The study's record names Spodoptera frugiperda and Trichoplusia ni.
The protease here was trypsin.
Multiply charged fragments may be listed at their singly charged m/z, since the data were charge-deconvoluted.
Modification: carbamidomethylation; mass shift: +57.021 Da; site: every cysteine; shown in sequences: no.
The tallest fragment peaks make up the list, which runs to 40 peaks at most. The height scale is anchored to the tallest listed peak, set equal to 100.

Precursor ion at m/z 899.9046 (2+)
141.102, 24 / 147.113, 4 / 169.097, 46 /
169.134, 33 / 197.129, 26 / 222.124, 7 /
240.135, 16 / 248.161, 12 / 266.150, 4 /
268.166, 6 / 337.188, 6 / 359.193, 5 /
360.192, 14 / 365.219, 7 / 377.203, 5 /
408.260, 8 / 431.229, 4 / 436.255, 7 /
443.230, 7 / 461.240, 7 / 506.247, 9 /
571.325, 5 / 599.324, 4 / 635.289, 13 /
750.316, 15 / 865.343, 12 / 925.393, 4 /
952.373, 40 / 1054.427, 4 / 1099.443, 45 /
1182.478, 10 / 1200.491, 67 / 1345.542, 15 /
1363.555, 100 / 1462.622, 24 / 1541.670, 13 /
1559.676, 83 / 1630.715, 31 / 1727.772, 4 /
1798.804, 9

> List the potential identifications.
APAPVYTFSDDEEETK
Match confidence: 99%

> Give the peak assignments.
1363.555: y11, 1559.676: y13, 1200.491: y10, 169.097: b2, 1099.443: y9, 952.373: y8, 169.134: int PV-CO, 1630.715: y14, 197.129: int PV, 141.102: a2, 1462.622: y12, 240.135: b3, 1345.542: y11-H2O, 750.316: y6, 360.192: int PVY, 1541.670: y13-H2O, 635.289: y5, 248.161: y2, 865.343: y7, 1182.478: y10-H2O, 506.247: y4, 1798.804: parent, 408.260: a5, 436.255: b5, 365.219: int PAPV, 461.240: int PVYT, 222.124: b3-H2O, 268.166: int APV, 337.188: b4, 571.325: a6, 359.193: y3-H2O, 377.203: y3, 431.229: int APVY, 1727.772: y15, 266.150: int PAP, 147.113: y1, 599.324: b6

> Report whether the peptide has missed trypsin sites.
It has none.

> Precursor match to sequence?
That is an error of +0.1 ppm, since the calculated m/z is 899.9045.